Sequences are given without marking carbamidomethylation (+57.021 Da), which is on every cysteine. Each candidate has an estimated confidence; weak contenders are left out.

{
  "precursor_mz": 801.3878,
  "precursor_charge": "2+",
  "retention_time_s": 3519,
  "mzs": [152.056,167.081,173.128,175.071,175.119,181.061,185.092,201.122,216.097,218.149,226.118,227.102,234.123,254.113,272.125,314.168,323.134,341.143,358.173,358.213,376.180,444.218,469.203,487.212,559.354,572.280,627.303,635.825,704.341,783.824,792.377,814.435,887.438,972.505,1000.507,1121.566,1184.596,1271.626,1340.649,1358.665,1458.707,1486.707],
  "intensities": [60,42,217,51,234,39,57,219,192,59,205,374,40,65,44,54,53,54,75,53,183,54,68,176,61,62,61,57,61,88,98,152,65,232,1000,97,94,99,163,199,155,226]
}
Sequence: LSLDQTRGEPSSSQP
How sure: very strong, 99%
Next best: none in contention
Elemental formula: C65H108N20O27
Monoisotopic mass: 1600.7693 Da
Error: -5.1 ppm
Intensity explained: 67%
Bond coverage: 7 of 14
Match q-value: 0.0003
Source protein: Adenylate/guanylate cyclase (SPO0901, Q5LV01)
Residues: 551-565
Precursor neutral mass: 1600.761 Da
Residues the ladder does not order: L1-S2, L3-R7, G8-E9, P10-S11
Peak annotations: b9 (1000.507); y2-NH3 (227.102); b14 (1486.707); b2 (201.122); a2 (173.128); y2-H2O (226.118); b13 (1358.665); internal-SQ (216.097); y5-H2O (487.212); b13-H2O (1340.649); b7 (814.435); b12 (1271.626); prec-H2O²⁺ (792.377); b11 (1184.596); internal-PSS-H2O (254.113); b12-H2O²⁺ (627.303); internal-PS (185.092); internal-TRGE (444.218); internal-SS (175.071); internal-PSS (272.125); internal-PS-H2O (167.081)

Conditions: Organisms in this study: Alteromonas macleodii and Ruegeria pomeroyi DSS-3. Sample details: strain: DSS-3; material: cells; medium: acetate. Protein digestion was performed with trypsin. Source instrument: Orbitrap Fusion.